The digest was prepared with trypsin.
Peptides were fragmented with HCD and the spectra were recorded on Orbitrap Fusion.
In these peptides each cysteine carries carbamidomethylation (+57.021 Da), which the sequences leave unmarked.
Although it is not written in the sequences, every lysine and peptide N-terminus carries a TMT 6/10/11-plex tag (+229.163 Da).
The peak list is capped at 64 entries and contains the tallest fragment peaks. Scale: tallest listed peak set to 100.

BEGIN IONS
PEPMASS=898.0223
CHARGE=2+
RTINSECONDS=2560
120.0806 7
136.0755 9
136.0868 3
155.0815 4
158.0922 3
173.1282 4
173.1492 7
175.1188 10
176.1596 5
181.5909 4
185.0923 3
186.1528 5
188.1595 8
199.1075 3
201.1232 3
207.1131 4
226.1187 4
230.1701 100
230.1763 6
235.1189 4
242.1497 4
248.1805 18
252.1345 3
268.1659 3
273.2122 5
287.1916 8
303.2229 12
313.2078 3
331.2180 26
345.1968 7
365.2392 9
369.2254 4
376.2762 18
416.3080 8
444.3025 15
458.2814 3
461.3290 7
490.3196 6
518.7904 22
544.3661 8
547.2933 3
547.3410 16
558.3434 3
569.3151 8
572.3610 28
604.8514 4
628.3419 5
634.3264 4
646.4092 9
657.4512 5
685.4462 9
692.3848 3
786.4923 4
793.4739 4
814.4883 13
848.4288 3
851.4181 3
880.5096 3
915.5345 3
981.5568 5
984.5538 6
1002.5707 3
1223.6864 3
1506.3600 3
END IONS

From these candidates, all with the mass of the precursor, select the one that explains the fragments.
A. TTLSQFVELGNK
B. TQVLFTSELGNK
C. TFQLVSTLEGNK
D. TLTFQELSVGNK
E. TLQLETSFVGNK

Answer: E

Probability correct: 0.99
Fragment ions:
120.0806 immonium F
230.1701 tag ion
303.2229 a1
331.2180 b1
376.2762 y1
416.3080 a2
444.3025 b2
490.3196 y2
544.3661 a3
547.2933 y8-NH3++
547.3410 y3
572.3610 b3
646.4092 y4
657.4512 a4
685.4462 b4
786.4923 a5
793.4739 y5
814.4883 b5
880.5096 y6
915.5345 b6
981.5568 y7
984.5538 b7-H2O
1002.5707 b7
1223.6864 y9